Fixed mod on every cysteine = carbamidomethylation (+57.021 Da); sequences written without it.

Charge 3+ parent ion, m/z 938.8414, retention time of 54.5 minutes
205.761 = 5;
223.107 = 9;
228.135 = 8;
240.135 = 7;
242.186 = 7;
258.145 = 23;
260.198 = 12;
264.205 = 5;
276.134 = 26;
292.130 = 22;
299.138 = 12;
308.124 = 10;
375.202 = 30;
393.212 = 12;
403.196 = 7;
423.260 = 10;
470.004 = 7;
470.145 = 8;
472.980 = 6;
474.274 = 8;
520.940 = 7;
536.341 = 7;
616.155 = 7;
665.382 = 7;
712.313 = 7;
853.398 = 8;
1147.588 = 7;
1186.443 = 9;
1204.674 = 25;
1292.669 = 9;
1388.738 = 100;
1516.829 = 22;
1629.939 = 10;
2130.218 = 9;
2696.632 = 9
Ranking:
- LGSYYQFQVVIKPSPSNIQELYLK 90%
Elemental formula: C133H204N30O37
Calculated monoisotopic mass: 2813.5004 Da
Mass error: +0.7 ppm
Matched intensity: 74%
Bond coverage: 9 of 23
Precursor neutral mass: 2813.502 Da
Interpreted peaks:
260.198 → y2+
423.260 → y3+
536.341 → y4+
665.382 → y5+
1204.674 → y10+
1388.738 → y12+
1516.829 → y13+
1629.939 → y14+
258.145 → b3+
242.186 → y2-H2O+
240.135 → b3-H2O+
403.196 → b4-H2O+
228.135 → int(QV)
276.134 → int(QF)
292.130 → int(YQ)
299.138 → int(PSN)
308.124 → int(GSY)
375.202 → int(FQV)
474.274 → int(FQVV)

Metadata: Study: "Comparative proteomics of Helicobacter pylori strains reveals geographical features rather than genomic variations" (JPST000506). Sample details: organism: Helicobacter pylori. Digestion was done with trypsin.